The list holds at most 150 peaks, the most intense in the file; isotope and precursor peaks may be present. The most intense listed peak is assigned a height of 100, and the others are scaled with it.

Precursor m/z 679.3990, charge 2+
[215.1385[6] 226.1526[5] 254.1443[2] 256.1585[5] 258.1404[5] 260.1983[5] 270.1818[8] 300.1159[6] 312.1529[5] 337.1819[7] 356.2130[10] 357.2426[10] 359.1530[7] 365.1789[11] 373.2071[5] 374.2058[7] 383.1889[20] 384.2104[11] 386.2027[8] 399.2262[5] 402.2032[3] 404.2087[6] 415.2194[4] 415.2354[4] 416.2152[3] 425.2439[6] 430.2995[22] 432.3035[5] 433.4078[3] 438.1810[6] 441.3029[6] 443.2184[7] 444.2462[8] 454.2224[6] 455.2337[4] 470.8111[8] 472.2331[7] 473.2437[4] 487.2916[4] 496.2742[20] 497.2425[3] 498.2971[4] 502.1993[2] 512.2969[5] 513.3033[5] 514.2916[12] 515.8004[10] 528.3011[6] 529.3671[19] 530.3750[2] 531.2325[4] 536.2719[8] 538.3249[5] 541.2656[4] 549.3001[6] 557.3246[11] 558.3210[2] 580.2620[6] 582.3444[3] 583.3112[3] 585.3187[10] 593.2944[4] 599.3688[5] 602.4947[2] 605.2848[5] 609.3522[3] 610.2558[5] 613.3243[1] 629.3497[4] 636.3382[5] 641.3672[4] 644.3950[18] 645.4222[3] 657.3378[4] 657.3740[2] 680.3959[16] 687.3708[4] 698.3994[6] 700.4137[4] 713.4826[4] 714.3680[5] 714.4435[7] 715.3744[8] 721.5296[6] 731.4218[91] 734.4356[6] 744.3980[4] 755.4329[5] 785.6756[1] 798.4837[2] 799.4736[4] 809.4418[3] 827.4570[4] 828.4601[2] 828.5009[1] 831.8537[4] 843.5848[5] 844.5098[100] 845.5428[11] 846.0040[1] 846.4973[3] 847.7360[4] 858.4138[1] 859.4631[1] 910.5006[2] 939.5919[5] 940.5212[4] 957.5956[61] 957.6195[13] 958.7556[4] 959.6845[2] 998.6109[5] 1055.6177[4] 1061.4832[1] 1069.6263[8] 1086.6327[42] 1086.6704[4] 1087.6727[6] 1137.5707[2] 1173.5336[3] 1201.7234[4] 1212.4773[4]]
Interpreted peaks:
mz,ion
260.1983,y2 +IK
430.2995,y4 +GL
529.3671,y5 +V
644.3950,y6 +D
731.4218,y7 +S
844.5098,y8 +L
957.5956,y9 +I
1086.6327,y10 +E
514.2916,b5
939.5919,y9-18
254.1443,b3-18
383.1889,b4-18
496.2742,b5-18
609.3522,b6-18
215.1385,int(TI)
270.1818,int(VGL)
359.1530,int(SDVG)
415.2194,int(LSDV)
530.3750,y5 isotope
Proposed peptide: GTIEILSDVGLIK (almost certain)
Share of listed intensity explained: 46% | Backbone bonds with an ion: 8 of 12 | From protein: 60S acidic ribosomal protein P0 (rplp0, A0A8C9XGI8) | Position in protein: 150-162 | Precursor neutral mass: 1356.783 Da | Order not shown by the fragments: G1-I3, G10-L11, I12-K13

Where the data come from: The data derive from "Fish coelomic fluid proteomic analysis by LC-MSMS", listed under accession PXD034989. Protease: trypsin. The spectra were recorded on timsTOF Pro.